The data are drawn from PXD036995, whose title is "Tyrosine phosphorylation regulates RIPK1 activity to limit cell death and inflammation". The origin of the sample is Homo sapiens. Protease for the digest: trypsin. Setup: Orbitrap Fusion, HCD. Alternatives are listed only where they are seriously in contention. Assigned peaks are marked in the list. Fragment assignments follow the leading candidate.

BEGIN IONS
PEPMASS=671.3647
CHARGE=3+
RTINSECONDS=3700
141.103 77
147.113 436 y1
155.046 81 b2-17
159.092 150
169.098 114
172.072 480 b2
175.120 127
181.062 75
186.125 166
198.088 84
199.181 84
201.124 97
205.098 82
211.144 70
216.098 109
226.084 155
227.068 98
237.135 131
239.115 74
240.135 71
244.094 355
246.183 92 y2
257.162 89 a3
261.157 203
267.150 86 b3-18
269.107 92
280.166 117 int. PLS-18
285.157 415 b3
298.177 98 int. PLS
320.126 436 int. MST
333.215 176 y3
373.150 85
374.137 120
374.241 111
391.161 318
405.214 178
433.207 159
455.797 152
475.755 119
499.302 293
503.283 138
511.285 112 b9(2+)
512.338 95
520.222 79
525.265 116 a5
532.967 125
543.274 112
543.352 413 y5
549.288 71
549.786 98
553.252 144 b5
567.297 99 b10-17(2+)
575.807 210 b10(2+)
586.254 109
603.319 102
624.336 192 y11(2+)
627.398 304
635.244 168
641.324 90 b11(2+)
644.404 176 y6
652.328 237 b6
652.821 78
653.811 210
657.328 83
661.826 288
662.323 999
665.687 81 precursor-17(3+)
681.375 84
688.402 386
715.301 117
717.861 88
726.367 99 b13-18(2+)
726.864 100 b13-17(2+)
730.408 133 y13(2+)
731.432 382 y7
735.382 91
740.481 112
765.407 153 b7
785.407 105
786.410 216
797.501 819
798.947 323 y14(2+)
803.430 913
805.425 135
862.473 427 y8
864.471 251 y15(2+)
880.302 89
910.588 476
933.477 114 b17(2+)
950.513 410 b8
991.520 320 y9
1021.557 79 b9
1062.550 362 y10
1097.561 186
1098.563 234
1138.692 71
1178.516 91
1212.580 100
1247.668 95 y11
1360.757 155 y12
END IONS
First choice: GNLMHVLK(+57.02)AEMSTPLSVK, 0.90
Chemical formula: C87H150N24O26S2 | Theoretical neutral mass: 2011.0595 Da | Precursor mass error: +6.4 ppm | Backbone bonds with an ion: 15 of 17 | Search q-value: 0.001 | Taxon: Homo sapiens | Precursor neutral mass: 2011.072 Da | Residues the ladder does not order: G1-N2, P14-L15